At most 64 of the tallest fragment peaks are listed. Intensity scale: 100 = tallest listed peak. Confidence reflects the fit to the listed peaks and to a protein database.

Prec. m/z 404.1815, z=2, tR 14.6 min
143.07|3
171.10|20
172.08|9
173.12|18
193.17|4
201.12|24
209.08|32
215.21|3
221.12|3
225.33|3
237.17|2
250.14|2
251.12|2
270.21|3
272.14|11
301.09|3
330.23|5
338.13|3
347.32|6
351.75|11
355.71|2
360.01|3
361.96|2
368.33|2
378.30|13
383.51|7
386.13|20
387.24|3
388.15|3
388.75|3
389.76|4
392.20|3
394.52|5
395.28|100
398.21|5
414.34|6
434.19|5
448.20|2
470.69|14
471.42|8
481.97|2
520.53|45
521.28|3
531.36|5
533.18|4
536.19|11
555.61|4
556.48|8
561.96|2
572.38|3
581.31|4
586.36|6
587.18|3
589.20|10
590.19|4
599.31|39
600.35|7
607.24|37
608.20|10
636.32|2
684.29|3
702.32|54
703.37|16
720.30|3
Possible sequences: {"TVAPTECS": "very strong"}
Mods: none
Elemental formula: C32H54N8O14S
Error: +0.5 ppm
Matched intensity: 57%
Bond coverage: 5 of 7
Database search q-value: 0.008
Order taken from the database: T1-V2, P4-T5
Fragment matches: 173.12 a2; 201.12 b2; 209.08 y2; 272.14 b3; 338.13 y3; 395.28 precursor-H2O²⁺; 536.19 y5; 581.31 b6-H2O; 589.20 y6-H2O; 590.19 y6-H2O 13C; 599.31 b6; 600.35 b6 13C; 607.24 y6; 608.20 y6 13C; 684.29 b7-H2O; 702.32 b7; 703.37 b7 13C

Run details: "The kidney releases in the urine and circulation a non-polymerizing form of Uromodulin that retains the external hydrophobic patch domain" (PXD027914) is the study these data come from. The biological material was derived from Homo sapiens. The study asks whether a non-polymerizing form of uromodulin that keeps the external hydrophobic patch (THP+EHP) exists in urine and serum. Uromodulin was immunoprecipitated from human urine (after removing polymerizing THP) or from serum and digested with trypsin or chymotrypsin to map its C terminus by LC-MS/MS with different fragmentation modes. Sample conditions: method: Orbitrap Fusion Lumos, trypsin digest, CID. The digesting enzyme was trypsin. The technique used to fragment the peptides was CID. Fragments were measured at unit resolution, so match them within 0.5 m/z.